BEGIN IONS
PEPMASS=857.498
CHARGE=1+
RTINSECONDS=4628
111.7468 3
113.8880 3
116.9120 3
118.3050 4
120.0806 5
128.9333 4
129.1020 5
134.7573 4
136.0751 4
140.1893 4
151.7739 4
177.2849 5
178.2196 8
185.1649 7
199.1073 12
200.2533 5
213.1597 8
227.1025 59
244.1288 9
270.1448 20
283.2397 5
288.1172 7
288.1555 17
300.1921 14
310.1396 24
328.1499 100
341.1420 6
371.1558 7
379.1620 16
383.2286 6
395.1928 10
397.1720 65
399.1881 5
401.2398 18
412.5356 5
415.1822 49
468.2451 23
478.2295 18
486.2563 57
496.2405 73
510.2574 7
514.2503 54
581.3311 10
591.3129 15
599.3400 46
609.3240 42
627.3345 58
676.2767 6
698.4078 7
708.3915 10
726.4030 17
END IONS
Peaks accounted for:
199.11 → a2
213.16 → y2-H2O
227.10 → b2
270.14 → int TSV-H2O
288.16 → int TSV
300.19 → int SVL
328.15 → b3
397.17 → b4-H2O
401.24 → int TSVL
415.18 → b4
486.26 → a5
496.24 → b5-H2O
514.25 → b5
599.34 → a6
609.32 → b6-H2O
627.33 → b6
698.41 → a7
708.39 → b7-H2O
726.40 → b7
Best candidate: PETSVLVL
Confidence: 99%
Other possibilities: none close
Formula: C39H68N8O13
Calculated monoisotopic mass: 856.4906 Da
Intensity explained: 75%
From protein: Neutral alpha-glucosidase AB (GANAB, Q14697)
Neutral mass: 856.491 Da
Stretches of unproven order: P1-E2

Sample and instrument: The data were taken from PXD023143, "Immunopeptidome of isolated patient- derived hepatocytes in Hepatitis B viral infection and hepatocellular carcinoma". Organism of origin: Homo sapiens. Sample conditions: extract: HLA-I bound peptides (immunoprecipitation). These are peptides measured without any protease digest. Fragmentation: HCD; instrument: Orbitrap Fusion Lumos.